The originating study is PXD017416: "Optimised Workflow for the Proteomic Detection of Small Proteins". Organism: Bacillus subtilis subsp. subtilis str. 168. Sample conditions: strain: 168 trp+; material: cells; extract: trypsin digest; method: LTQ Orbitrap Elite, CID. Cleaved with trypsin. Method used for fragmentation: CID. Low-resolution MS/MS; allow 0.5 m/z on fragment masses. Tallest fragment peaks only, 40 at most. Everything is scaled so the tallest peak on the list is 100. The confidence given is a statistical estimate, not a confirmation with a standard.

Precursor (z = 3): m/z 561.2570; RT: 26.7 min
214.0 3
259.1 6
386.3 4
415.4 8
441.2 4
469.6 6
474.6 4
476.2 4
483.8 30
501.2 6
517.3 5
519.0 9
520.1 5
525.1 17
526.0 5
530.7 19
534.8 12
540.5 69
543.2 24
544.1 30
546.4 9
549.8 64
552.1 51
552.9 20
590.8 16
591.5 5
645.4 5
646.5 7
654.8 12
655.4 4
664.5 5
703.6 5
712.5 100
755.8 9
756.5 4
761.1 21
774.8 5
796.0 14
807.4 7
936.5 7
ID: (cam)-NSDQTIHPNDDVNR, likely
Measured neutral mass: 1680.749 Da
Peak annotations: [(415.4, "y7++"), (483.8, "y8++"), (540.5, "y9++"), (654.8, "y11++"), (712.5, "y12++"), (755.8, "y13++"), (259.1, "b2+")]